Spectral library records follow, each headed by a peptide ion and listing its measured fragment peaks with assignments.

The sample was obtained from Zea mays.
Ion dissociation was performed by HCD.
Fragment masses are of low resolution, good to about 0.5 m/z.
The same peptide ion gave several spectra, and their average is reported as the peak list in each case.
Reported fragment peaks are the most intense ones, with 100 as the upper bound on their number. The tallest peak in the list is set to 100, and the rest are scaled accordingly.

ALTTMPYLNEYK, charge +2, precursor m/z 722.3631
129.2 19 y1-18
147.1 10 y1
310.1 14 y2
351.1 19
369.2 24 b4-18
565.3 6
589.2 5
612.4 7
617.2 19
666.3 16 y5
752.4 5
780.4 8
829.4 9 y6
909.4 7 y7-17
926.4 100 y7
927.4 58 y7 iso1
1057.4 16 y8
1058.4 9 y8 iso1
1158.5 12 y9
1259.6 11 y10
1260.5 8 y10 iso1
Confidence: 0.99

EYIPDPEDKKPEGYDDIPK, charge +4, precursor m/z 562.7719
129.7 32
136.0 26 imm Y
141.3 5
147.2 13 y1
167.1 4
173.2 6
185.1 40
186.1 4
199.2 13
202.2 7
209.2 4
213.2 45
214.1 4
220.2 4
226.2 27 y2-18
227.2 22
244.3 94 y2
245.2 12
247.2 30
248.2 5
249.3 3
257.2 5
265.2 38 a2
266.2 5
275.1 10 b2-18
293.2 17 b2
326.3 4
342.2 25
343.2 4
357.3 18 y3
358.4 3 y3 iso1
360.3 5
372.3 4
439.3 4
457.2 6
461.7 6
470.3 17
471.3 4
472.4 10 y4
517.5 16 y9(2+)
538.7 4
544.5 100 b9(2+) or y14(3+)
545.5 7
554.3 7
580.5 15
581.6 10
582.9 10 y15(3+)
587.4 5 y5
598.4 19
599.4 5
615.2 40 y16(3+)
615.9 8
629.1 6
631.4 4
638.0 42
639.0 7
645.6 15 y11(2+)
659.4 3
677.4 13
678.3 4
680.6 9
686.6 6
694.6 28
695.5 10
703.2 13 y12(2+)
743.0 4
744.1 19
745.1 5
758.6 4
767.6 13 y13(2+)
790.4 8 y7-17
791.4 4 y7-17 iso1
800.6 10
805.5 3
806.7 6
807.5 16 y7
808.5 5 y7 iso1
810.5 4
816.2 100 y14(2+)
817.1 21
854.5 5
873.7 14 y15(2+)
918.5 7 y8-18
922.7 3
925.6 8
933.5 4
936.5 6 y8
1033.6 42 y9
1034.6 24 y9 iso1
1035.5 6
1046.6 5
1048.5 5
1159.7 4
1161.6 12 y10
1162.6 7 y10 iso1
1275.6 5
1290.8 4
1387.7 17 y12-17
1388.7 12 y12-17 iso1
1389.7 4
Confidence: 0.99